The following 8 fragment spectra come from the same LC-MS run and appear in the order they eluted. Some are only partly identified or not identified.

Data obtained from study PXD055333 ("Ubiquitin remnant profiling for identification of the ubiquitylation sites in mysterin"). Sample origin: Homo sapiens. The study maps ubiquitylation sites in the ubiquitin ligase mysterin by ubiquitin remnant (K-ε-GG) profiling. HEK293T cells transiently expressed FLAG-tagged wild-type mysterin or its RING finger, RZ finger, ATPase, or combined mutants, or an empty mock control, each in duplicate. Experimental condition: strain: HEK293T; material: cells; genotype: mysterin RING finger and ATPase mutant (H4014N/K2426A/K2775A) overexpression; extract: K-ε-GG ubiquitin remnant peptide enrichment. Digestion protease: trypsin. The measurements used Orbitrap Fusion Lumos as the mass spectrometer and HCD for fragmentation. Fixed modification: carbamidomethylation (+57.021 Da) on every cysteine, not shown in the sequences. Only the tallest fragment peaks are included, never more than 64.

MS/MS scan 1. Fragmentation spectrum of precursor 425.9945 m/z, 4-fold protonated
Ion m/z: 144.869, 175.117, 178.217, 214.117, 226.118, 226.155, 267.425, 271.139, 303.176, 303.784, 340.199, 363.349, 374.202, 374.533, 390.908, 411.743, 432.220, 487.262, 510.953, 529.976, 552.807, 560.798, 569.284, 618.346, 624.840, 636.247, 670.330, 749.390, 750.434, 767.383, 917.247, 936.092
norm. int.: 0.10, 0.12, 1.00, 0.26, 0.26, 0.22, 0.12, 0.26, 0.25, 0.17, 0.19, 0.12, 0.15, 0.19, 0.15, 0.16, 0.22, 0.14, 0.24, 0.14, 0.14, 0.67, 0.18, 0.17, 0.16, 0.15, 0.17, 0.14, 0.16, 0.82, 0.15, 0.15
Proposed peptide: IK[+114.0429]PKPQKPTHEQR (confidence 0.70); IKPK[+114.0429]PQKPTHEQR (confidence 0.25)
These differ only in where the modification sits.
Precursor neutral mass: 1699.949 Da
Fragment annotation (first sequence): {"175.117": "y1", "303.176": "y2", "374.202": "y9+++", "374.533": "y9+++ isotope", "432.220": "y3", "560.798": "y9++", "569.284": "y4", "624.840": "y10++", "670.330": "y5", "767.383": "y6"}

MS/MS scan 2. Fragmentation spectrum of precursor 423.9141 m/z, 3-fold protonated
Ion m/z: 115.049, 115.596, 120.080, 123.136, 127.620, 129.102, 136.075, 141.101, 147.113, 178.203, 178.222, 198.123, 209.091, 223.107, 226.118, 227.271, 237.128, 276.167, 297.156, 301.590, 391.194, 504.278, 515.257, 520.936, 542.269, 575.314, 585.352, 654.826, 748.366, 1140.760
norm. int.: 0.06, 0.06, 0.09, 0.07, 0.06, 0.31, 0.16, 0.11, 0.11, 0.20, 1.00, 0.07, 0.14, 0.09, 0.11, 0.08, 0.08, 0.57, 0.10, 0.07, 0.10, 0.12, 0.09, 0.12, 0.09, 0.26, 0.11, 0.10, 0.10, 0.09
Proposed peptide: NKPLK[+114.0429]ALDTR (confidence 0.85); another sequence or form (confidence 0.15)
Mods: a diglycine remnant of ubiquitin on K5 | Intensity explained: 25% | Precursor neutral mass: 1268.720 Da
Fragment annotation: {"226.118": "b2-NH3", "276.167": "y2", "391.194": "y3", "504.278": "y4", "575.314": "y5"}

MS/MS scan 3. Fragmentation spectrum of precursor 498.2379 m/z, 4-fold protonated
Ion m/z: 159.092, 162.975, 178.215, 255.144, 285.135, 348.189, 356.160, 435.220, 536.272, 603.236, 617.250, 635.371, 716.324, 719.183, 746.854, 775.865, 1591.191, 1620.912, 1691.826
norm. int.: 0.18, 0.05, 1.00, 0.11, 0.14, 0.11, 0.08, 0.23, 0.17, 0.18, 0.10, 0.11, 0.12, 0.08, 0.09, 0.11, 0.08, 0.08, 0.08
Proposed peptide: FHSACLYK[+114.0429]WFTSSNK (confidence 0.90)
Mods: a diglycine remnant of ubiquitin on K8 | Intensity explained: 37% | Precursor neutral mass: 1988.922 Da
Fragment annotation: {"159.092": "immonium W", "285.135": "b2", "348.189": "y3", "435.220": "y4", "536.272": "y5", "603.236": "b5", "716.324": "b6"}

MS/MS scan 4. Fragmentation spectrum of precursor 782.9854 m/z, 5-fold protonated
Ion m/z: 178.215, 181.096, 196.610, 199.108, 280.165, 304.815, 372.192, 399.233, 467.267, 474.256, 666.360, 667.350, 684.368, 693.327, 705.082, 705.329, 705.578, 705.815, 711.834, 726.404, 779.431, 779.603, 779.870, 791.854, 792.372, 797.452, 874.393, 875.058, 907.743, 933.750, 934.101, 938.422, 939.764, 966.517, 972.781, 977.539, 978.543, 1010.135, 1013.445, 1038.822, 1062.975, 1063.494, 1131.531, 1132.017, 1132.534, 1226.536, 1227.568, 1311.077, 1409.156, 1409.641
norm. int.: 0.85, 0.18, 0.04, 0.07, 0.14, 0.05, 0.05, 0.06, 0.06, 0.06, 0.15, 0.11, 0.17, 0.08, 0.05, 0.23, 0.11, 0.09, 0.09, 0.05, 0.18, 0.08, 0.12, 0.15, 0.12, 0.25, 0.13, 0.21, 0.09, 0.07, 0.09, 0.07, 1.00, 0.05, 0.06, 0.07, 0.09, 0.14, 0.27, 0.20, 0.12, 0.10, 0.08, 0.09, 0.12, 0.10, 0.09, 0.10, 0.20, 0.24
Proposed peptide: EK[+114.0429]IQALPTVPVTEEHVGSGLECPVCKDDYALGER (confidence 0.90)
Mods: a diglycine remnant of ubiquitin on K2 | Intensity explained: 54% | Precursor neutral mass: 3909.891 Da
Fragment annotation: {"181.096": "y3++", "199.108": "int PT", "372.192": "b2", "399.233": "b6++", "467.267": "b3-H2O", "666.360": "b5-H2O", "667.350": "b5-NH3", "684.368": "b5", "711.834": "y12++", "779.431": "b6-H2O", "791.854": "y13++", "797.452": "b6", "874.393": "y23+++", "938.422": "y8", "939.764": "y25+++", "972.781": "y26+++", "977.539": "b8-H2O", "978.543": "b8-NH3", "1013.445": "y18++", "1038.822": "y28+++", "1062.975": "y19++", "1131.531": "y20++", "1226.536": "y10", "1311.077": "y23++", "1409.156": "y25++"}

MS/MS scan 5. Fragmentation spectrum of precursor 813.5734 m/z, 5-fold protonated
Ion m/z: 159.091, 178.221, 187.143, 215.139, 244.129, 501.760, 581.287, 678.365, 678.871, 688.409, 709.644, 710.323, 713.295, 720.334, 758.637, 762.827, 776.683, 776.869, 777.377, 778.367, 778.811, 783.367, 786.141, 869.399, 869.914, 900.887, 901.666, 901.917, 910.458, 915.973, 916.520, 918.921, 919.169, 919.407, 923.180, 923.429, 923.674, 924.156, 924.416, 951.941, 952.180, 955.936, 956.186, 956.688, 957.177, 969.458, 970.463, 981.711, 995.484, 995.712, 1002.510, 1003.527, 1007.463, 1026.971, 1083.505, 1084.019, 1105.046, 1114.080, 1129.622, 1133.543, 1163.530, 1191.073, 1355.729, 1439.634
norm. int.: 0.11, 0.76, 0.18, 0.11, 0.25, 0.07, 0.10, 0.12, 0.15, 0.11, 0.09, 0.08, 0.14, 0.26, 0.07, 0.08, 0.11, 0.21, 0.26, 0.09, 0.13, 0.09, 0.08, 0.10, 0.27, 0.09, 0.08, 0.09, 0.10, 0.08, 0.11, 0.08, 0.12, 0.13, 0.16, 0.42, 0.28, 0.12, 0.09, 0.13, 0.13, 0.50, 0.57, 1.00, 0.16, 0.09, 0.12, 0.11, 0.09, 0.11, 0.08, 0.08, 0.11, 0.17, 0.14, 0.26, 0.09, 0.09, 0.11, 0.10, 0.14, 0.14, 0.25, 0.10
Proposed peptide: SGVMSEK[+114.0429]DHMVTMHDVLDAQWLYDNHKDESYLR (confidence 0.90)
Mods: a diglycine remnant of ubiquitin on K7 | Intensity explained: 21% | Precursor neutral mass: 4062.831 Da
Fragment annotation: {"159.091": "immonium W", "244.129": "b3", "581.287": "y9++", "709.644": "b18+++", "720.334": "y11++", "776.869": "y12++", "777.377": "y12++ isotope", "869.914": "y13++", "910.458": "y7", "969.458": "y15++", "1026.971": "y16++", "1083.505": "y17++", "1163.530": "b20++", "1439.634": "y11"}

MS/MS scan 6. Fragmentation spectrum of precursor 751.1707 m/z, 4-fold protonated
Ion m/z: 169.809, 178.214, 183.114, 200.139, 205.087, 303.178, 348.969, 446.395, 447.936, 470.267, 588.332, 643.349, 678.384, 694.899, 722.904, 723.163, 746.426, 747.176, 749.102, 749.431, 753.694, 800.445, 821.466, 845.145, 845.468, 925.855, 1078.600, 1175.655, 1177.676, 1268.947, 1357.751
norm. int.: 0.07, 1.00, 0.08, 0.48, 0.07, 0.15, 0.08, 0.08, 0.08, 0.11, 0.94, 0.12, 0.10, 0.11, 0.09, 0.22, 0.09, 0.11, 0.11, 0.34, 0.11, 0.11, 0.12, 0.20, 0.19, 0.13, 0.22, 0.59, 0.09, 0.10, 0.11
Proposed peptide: NIK[+114.0429]ATDLRPIYISVQPPSLHVLEQR (confidence 0.90)
Mods: a diglycine remnant of ubiquitin on K3 | Intensity explained: 44% | Precursor neutral mass: 3000.654 Da
Fragment annotation: {"200.139": "a2", "303.178": "y2", "470.267": "b3", "588.332": "y10++", "643.349": "y11-H2O++", "749.102": "y19+++", "800.445": "b13++", "1078.600": "y9", "1175.655": "y10"}

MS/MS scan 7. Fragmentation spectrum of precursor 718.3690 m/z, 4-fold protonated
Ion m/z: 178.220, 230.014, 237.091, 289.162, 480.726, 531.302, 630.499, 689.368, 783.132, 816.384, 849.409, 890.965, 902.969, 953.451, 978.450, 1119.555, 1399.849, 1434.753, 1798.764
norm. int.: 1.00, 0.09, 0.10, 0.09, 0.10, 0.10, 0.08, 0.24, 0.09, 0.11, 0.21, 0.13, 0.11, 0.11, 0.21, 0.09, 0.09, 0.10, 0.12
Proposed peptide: GKEFEFSQLPLKVEFLECSAK[+114.0429]GGR (confidence 0.90)
Mods: a diglycine remnant of ubiquitin on K21 | Intensity explained: 37% | Precursor neutral mass: 2869.447 Da
Fragment annotation: {"289.162": "y3", "480.726": "y8-H2O++", "531.302": "y4", "689.368": "y6", "849.409": "y7", "902.969": "y15++", "953.451": "b8", "978.450": "y8"}

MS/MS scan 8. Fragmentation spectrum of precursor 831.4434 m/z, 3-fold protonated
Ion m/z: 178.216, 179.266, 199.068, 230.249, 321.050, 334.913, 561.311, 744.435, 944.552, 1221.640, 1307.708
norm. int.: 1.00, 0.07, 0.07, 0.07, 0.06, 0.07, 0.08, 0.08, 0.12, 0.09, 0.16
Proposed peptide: VM[+15.9949]EELPLMLLSEFSLVDK[+114.0429]LR (confidence 0.30); VMEELPLM[+15.9949]LLSEFSLVDK[+114.0429]LR (confidence 0.30); another sequence or form (confidence 0.40)
These differ only in where the modification sits.
Precursor neutral mass: 2491.308 Da
Fragment annotation (first sequence): {"744.435": "y5", "944.552": "y7", "1307.708": "y10"}